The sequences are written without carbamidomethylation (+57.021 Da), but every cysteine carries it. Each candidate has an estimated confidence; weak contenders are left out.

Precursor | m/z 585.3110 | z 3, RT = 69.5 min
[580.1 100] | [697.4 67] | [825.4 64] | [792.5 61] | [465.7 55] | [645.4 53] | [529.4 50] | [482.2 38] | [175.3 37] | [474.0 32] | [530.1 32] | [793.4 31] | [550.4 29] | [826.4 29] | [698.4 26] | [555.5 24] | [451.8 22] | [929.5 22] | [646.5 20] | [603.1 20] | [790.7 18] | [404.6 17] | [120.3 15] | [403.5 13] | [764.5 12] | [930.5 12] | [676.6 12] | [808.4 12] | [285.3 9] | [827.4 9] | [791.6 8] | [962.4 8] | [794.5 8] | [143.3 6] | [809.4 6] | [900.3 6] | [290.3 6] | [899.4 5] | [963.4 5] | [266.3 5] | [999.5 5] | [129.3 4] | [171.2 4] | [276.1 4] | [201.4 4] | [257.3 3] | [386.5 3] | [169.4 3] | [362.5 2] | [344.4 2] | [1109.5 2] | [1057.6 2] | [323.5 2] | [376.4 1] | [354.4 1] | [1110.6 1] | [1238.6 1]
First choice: RVFLEFHQFFLDR
Assignment confidence: 0.99
Chemical formula: C85H120N22O19
Monoisotopic mass: 1752.9100 Da
Precursor error: +0.7 ppm
Backbone bonds with an ion: 8 of 12
Protein: Rho guanine nucleotide exchange factor 12 (Arhgef12, Q8R4H2)
Position in protein: 420-432
Taxon: Mus musculus
Peak assignments:
| m/z | ion |
|---|---|
| 175.3 | y1 |
| 290.3 | y2 |
| 550.4 | y4 |
| 697.4 | y5 |
| 825.4 | y6 |
| 962.4 | y7 |
| 482.2 | y7^2 |
| 1109.5 | y8 |
| 555.5 | y8^2 |
| 1238.6 | y9 |
| 645.4 | b5 |
| 792.5 | b6 |
| 929.5 | b7 |
| 465.7 | b7^2 |
| 1057.6 | b8 |
| 529.4 | b8^2 |
| 603.1 | b9^2 |
| 808.4 | y6-NH3 |
| 403.5 | y3 or b3 |
| 676.6 | y10^2 or b10^2 |
| 790.7 | b12^2 or y12-H2O^2 |
| 120.3 | immonium F |
| 646.5 | b5+i |
| 698.4 | y5+i |
| 793.4 | b6+i |
| 809.4 | y6-NH3+i |
| 826.4 | y6+i |
| 930.5 | b7+i |
| 963.4 | y7+i |
| 1110.6 | y8+i |

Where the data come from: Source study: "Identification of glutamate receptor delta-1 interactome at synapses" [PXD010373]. The sample was taken from Mus musculus. Peptides were generated by digestion with trypsin. Note that the data were acquired on Orbitrap Fusion Lumos with HCD fragmentation. MS2 resolution: low (0.5 m/z tolerance).